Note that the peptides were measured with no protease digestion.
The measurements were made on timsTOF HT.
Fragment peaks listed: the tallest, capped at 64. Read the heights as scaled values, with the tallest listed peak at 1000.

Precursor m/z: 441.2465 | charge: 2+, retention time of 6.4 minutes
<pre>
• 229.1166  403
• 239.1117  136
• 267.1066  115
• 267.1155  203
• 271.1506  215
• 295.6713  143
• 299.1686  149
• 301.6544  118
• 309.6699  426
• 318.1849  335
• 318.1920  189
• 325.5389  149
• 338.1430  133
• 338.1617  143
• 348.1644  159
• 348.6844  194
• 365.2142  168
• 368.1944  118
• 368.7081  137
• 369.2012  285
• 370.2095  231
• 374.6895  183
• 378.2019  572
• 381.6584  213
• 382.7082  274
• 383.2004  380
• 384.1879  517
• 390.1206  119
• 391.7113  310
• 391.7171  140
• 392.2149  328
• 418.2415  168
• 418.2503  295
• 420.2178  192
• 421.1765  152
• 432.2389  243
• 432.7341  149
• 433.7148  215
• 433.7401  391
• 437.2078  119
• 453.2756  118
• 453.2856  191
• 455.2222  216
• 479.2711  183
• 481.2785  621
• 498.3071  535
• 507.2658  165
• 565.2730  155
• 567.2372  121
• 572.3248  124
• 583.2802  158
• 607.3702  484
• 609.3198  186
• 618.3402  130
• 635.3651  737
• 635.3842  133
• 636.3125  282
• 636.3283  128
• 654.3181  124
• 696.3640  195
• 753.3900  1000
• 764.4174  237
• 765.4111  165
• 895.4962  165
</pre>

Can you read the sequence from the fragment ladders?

For precursor m/z 441.2465 and charge 2+: neutral mass 880.478 Da.

y ladder, read from the C-terminal end, beginning with water plus a proton (19.018):
y ion 384.1879: +365.1701 = residues left unassigned
y ion 455.2222: +71.0343 = A
y ion 583.2802: +128.0580 = Q
y ion 696.3640: +113.0838 = L/I
y ion 753.3900: +57.0260 = G
Spacing between the final y ion and MH+: 128.10 = K

Start at 1.007 (a proton) and follow the b series from the N-terminus:
b ion 498.3071: +497.2998 = residues left unassigned
b ion 635.3651: +137.0580 = H
b ion 764.4174: +129.0523 = E
What is left from the last b ion to MH+ less water: 99.06 = V

Sequence matched: KGIQAHEV (theoretical mass 880.477 Da). The mass differences alone cannot distinguish L from I.

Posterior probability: 0.99
Interpreted peaks:
y(2)-18	229.1166
int. HE-28	239.1117
int. HE	267.1066
b(6)-17^2+	309.6699
b(6)^2+	318.1849
int. AHE	338.1430
y(6)^2+	348.6844
y(7)-18^2+	368.1944
int. GIQA	370.2095
b(7)^2+	382.7082
y(3)	384.1879
p-18^2+	432.2389
p-17^2+	432.7341
y(4)-18	437.2078
y(4)	455.2222
b(5)-17	481.2785
b(5)	498.3071
y(5)-18	565.2730
y(5)	583.2802
a(6)	607.3702
b(6)-17	618.3402
b(6)	635.3651
y(6)	696.3640
y(7)	753.3900
b(7)	764.4174